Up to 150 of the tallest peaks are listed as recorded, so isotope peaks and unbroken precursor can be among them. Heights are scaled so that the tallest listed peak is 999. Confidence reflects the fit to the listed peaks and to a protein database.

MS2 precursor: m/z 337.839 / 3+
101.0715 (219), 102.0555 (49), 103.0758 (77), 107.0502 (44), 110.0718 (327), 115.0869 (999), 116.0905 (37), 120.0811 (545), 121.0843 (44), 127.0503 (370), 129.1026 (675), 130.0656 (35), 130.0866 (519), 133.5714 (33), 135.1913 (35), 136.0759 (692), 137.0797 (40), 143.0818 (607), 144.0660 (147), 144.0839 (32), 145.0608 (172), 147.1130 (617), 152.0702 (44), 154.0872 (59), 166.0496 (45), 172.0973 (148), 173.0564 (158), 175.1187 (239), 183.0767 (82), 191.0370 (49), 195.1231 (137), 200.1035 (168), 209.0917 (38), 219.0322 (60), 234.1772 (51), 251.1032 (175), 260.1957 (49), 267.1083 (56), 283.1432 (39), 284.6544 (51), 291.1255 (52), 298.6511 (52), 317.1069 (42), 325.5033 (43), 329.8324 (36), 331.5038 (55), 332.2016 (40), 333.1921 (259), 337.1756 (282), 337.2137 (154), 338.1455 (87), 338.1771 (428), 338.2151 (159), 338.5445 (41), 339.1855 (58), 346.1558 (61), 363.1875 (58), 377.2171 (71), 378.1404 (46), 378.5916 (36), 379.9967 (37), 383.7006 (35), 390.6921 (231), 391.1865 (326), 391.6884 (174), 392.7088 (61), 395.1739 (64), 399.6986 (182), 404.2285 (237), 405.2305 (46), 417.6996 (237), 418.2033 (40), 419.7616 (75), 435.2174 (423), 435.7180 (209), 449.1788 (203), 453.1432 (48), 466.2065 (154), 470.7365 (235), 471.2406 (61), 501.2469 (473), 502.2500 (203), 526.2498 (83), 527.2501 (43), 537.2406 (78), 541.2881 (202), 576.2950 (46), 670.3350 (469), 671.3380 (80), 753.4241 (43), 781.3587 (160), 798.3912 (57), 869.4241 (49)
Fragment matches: 101.0715 [immonium Q], 102.0555 [immonium E], 110.0718 [immonium H], 115.0869 [a2], 116.0905 [a2 isotope], 129.1026 [y1-H2O], 130.0866 [y1-NH3], 143.0818 [b2], 144.0839 [b2 isotope], 147.1130 [y1], 200.1035 [internal AQ], 267.1083 [internal EH], 333.1921 [y2], 338.1455 [internal EHA], 390.6921 [y6-H2O++], 391.1865 [y6-NH3++], 391.6884 [y6-NH3++ isotope], 399.6986 [y6++], 404.2285 [y3], 405.2305 [y3 isotope], 435.2174 [y7++], 435.7180 [y7++ isotope], 466.2065 [internal AQEH], 470.7365 [y8++], 471.2406 [y8++ isotope], 541.2881 [y4], 670.3350 [y5], 671.3380 [y5 isotope], 781.3587 [y6-NH3], 798.3912 [y6], 869.4241 [y7]
First choice: AAAQEHAWK (99%)
Modified residues: none; Molecular formula: C45H66N14O13; Monoisotopic mass: 1010.4934 Da; Taxon: Homo sapiens; Precursor neutral mass: 1010.495 Da

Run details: Derived from Homo sapiens. Sample conditions: method: Q Exactive, LC-MS/MS. Peptide fragmentation: HCD.